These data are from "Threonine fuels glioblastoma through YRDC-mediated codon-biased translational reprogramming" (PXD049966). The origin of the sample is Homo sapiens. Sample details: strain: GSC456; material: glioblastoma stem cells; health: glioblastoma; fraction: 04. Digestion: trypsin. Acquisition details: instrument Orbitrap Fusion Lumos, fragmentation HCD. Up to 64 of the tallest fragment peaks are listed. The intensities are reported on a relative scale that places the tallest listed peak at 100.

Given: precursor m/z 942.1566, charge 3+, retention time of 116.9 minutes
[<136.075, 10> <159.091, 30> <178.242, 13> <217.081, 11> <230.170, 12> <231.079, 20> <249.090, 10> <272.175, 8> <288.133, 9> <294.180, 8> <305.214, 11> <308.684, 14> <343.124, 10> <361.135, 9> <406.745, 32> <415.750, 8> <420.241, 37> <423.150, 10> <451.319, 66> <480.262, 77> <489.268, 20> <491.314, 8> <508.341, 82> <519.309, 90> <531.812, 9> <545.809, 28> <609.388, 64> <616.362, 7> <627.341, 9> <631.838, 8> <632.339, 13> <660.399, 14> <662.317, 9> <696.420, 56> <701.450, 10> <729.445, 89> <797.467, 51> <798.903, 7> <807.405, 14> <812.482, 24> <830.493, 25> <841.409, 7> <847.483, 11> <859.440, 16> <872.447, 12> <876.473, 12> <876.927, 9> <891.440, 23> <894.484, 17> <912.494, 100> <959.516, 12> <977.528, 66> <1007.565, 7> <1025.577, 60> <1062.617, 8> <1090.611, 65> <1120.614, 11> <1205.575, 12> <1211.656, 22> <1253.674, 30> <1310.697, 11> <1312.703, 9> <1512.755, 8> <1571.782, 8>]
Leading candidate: [+304.2071]-DVPITM[+15.9949]IYGSDTWIDTSTGK[+304.2071]
Confidence: 0.99
Other contenders: none close
Molecular formula: C113[13C]14H200N24[15N]4O41S
Calculated mass: 2823.4498 Da
Explained intensity: 73%
Bond coverage: 18 of 19
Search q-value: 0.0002
Taxon: Homo sapiens
Measured neutral mass: 2823.448 Da
Peak labels:
ion	m/z
y6	912.494
b2	519.309
b4	729.445
y2	508.341
y1	451.319
b6	977.528
b7	1090.611
y3	609.388
y7	1025.577
y4	696.420
y5	797.467
b1	420.241
b8	1253.674
immonium W	159.091
b5	830.493
b5-18	812.482
y8	1211.656
int(TM[+15.9949]-18)	231.079
y6-18	894.484
b6-18	959.516
int(DT)	217.081
b9	1310.697
intact tag	305.214
int(TM[+15.9949])	249.090
a4	701.450
int(YGSD)	423.150
immonium Y	136.075
int(TW)	288.133
int(GSDT)	361.135
y9	1312.703
b11	1512.755
a7	1062.617
a2	491.314
y12	1571.782
y7-18	1007.565
b3	616.362